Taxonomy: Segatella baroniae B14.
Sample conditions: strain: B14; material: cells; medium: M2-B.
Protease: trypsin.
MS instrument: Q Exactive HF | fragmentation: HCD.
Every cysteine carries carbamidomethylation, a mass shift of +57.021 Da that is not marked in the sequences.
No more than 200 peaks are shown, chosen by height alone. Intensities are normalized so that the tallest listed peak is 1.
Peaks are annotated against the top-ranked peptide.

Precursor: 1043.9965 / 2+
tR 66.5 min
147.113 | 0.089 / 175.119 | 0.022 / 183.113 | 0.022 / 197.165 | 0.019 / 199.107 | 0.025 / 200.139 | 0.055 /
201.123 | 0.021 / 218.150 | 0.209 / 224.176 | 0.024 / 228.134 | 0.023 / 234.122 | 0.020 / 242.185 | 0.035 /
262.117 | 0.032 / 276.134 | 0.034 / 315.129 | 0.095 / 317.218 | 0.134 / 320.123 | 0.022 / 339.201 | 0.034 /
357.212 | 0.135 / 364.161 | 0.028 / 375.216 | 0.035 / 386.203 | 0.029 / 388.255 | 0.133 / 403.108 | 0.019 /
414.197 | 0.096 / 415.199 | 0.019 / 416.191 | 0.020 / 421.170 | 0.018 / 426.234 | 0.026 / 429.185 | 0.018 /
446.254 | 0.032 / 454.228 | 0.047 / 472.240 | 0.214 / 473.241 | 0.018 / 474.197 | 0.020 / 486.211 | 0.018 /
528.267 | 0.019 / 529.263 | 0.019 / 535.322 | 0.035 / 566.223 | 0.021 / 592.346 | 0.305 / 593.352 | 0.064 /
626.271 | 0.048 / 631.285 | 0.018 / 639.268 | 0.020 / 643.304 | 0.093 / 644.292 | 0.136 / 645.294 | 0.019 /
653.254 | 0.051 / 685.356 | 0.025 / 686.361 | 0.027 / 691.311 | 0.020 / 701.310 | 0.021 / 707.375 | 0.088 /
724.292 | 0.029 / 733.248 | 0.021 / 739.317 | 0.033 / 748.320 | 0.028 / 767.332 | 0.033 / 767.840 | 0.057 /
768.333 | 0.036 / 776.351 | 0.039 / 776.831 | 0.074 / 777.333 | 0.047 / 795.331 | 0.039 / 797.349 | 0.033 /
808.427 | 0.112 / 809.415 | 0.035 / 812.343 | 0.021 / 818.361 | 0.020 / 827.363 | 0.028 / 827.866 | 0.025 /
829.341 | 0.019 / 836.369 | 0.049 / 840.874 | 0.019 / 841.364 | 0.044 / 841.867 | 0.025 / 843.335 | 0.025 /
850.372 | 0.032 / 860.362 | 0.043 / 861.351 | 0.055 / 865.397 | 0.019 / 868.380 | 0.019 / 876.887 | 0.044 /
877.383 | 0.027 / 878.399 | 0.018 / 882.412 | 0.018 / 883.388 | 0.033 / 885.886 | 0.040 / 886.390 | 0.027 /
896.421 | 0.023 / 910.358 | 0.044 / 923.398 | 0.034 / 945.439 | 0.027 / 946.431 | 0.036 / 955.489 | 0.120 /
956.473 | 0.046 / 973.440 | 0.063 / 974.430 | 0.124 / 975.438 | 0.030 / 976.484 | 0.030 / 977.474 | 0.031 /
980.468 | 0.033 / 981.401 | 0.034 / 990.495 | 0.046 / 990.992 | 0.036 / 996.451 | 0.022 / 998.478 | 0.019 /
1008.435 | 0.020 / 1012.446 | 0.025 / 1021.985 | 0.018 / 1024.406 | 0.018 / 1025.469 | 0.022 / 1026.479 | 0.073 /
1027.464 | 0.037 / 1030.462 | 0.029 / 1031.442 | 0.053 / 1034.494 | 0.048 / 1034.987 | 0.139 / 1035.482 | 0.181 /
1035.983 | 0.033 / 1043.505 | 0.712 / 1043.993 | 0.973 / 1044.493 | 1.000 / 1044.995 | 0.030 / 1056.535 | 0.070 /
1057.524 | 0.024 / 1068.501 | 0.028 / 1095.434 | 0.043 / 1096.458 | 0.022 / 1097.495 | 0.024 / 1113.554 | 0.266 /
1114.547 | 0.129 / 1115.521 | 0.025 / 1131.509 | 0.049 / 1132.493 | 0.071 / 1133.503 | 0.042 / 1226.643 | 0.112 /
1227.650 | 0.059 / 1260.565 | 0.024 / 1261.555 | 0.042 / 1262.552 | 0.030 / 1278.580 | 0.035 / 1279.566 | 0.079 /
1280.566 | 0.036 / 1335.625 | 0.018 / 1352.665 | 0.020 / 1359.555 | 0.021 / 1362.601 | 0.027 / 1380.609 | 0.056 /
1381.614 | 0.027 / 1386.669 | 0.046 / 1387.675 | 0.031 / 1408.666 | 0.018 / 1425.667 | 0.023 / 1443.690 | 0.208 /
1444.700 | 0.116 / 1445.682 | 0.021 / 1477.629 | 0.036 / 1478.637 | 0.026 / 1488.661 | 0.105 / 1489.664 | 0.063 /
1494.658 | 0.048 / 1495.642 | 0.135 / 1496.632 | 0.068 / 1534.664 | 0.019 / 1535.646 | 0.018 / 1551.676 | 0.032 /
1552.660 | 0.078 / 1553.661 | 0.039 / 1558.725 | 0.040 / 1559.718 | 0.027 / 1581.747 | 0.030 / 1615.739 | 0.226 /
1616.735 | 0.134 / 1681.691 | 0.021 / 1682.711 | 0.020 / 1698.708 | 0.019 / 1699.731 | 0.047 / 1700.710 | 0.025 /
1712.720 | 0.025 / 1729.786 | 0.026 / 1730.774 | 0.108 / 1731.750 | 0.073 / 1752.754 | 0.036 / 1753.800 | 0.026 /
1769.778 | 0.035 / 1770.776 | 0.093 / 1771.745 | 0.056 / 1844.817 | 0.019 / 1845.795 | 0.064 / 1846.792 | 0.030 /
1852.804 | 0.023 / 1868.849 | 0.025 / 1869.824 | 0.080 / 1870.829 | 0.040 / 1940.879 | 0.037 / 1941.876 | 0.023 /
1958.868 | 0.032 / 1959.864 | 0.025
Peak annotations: y1 +K (147.113) | y2 +A (218.150) | y3 +V (317.218) | y4 +A (388.255) | y5 +F (535.322) | y6 +G (592.346) | y7 +D (707.375) | y8 +T (808.427) | y9 +F (955.489) | y10 +T (1056.535) | y11 +G (1113.554) | y12 +L (1226.643) | y13 +C (1386.669) | y14 +G (1443.690) | y15 +D (1558.725) | y16 +G (1615.739) | y17 +N[Deamidated] (1730.774) | y18 +D (1845.795) | y18^2 (923.398) | y19 +L (1958.868) | b2 +KL (242.185) | b3 +D (357.212) | b4 +N[Deamidated] (472.240) | b5 +G (529.263) | b6 +D (644.292) | b7 +G (701.310) | b8 +C (861.351) | b9 +L (974.430) | b10 +G (1031.442) | b11 +T (1132.493) | b12 +F (1279.566) | b13 +T (1380.609) | b14 +D (1495.642) | b14^2 (748.320) | b15 +G (1552.660) | b15^2 (776.831) | b16 +F (1699.731) | b16^2 (850.372) | b17 +A (1770.776) | b17^2 (885.886) | b18 +V (1869.824) | b19 +A (1940.879) | y2-H2O (200.139) | y2-NH3 (201.123) | y14-H2O (1425.667) | b2-H2O (224.176) | b3-H2O (339.201) | b4-H2O (454.228) | b6-H2O (626.271) | b8-H2O (843.335) | b12-H2O (1261.555) | b12-H2O^2 (631.285) | b13-H2O (1362.601) | b14-H2O (1477.629) | b14-H2O^2 (739.317) | b15-H2O (1534.664) | b15-NH3 (1535.646) | b15-H2O^2 (767.840) | b16-H2O (1681.691) | b16-H2O^2 (841.364) | b17-H2O (1752.754) | b17-H2O^2 (876.887) | b18-NH3 (1852.804) | a9 (946.431) | precursor-H2O^2 (1034.987) | precursor^2 (1043.993) | int GFA (276.134) | int DGF (320.123) | int DN[Deamidated]GD (403.108) | int FTDG (421.170) | b4 13C (473.241) | y6 13C (593.352) | b6 13C (645.294) | b15^2 13C (777.333) | b16-H2O^2 13C (841.867) | b17-H2O^2 13C (877.383) | b17^2 13C (886.390) | b9 13C (975.438) | precursor-H2O^2 13C (1035.482) | precursor-H2O^2 13C2 (1035.983) | precursor^2 13C (1044.493) | precursor^2 13C2 (1044.995) | b11 13C (1133.503) | y12 13C (1227.650) | b12-H2O 13C (1262.552) | b12 13C (1280.566) | b13 13C (1381.614) | y13 13C (1387.675) | y14 13C (1444.700) | b14-H2O 13C (1478.637) | b15 13C (1553.661) | y15 13C (1559.718) | y16 13C (1616.735) | y18 13C (1846.792) | b18 13C (1870.829) | b19 13C (1941.876) | y19 13C (1959.864)
First choice: KLDN[Deamidated]GDGCLGTFTDGFAVAK
Probability correct: 99%
Chemical formula: C90H139N23O32S
Precursor error: +5.1 ppm
Intensity explained: 67%
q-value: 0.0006
Protein match: Outer membrane protein (PBR_0331, D8DXY2)
Location: 377-396
Organism: Segatella baroniae
Order not shown by the fragments: none